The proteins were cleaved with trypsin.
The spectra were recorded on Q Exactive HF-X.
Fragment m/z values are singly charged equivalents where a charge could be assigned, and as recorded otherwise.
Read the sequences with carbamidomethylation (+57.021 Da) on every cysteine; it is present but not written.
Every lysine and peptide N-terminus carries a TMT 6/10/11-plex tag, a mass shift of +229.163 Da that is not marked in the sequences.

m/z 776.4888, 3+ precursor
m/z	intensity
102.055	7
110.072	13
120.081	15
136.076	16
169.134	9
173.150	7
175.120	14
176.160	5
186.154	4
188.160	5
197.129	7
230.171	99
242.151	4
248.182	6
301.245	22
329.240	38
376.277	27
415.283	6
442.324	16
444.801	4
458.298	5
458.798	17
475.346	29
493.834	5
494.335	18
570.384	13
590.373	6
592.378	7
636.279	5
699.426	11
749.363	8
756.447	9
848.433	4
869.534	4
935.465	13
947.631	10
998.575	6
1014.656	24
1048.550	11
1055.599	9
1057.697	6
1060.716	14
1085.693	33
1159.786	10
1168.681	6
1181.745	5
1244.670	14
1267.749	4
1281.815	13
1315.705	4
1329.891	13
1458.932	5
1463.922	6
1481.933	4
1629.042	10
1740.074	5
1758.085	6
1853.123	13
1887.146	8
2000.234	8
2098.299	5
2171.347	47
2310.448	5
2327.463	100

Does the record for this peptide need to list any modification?
No, none.

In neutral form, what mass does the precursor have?
It is 2326.445 Da, since (m/z − 1.00728) × 3 gives that value.

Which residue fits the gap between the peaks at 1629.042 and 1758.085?
Gap 129.043: glutamate (E), residue mass 129.043.

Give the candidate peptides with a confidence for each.
VIQEGLEGLVLKDVK
Estimated confidence: very strong

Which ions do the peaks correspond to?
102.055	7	immonium E
110.072	13	?
120.081	15	?
136.076	16	?
169.134	9	?
173.150	7	?
175.120	14	?
176.160	5	?
186.154	4	?
188.160	5	?
197.129	7	?
230.171	99	intact tag
242.151	4	?
248.182	6	?
301.245	22	a1+
329.240	38	b1+
376.277	27	y1+
415.283	6	?
442.324	16	b2+
444.801	4	?
458.298	5	?
458.798	17	?
475.346	29	y2+
493.834	5	?
494.335	18	?
570.384	13	b3+
590.373	6	y3+
592.378	7	?
636.279	5	?
699.426	11	b4+
749.363	8	?
756.447	9	b5+
848.433	4	?
869.534	4	b6+
935.465	13	?
947.631	10	y4+
998.575	6	b7+
1014.656	24	?
1048.550	11	?
1055.599	9	b8+
1057.697	6	?
1060.716	14	y5+
1085.693	33	?
1159.786	10	y6+
1168.681	6	b9+
1181.745	5	?
1244.670	14	?
1267.749	4	b10+
1281.815	13	?
1315.705	4	?
1329.891	13	y8+
1458.932	5	y9+
1463.922	6	?
1481.933	4	?
1629.042	10	y11+
1740.074	5	y12-H2O+
1758.085	6	y12+
1853.123	13	b13+
1887.146	8	?
2000.234	8	?
2098.299	5	?
2171.347	47	?
2310.448	5	?
2327.463	100	precursor+

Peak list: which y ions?
y1, y2, y3, y4, y5, y6, y8, y9, y11 and y12.

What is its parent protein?
DNA ligase 3 (LIG3, P49916), residues 649 to 663.

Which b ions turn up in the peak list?
b1, b2, b3, b4, b5, b6, b7, b8, b9, b10 and b13.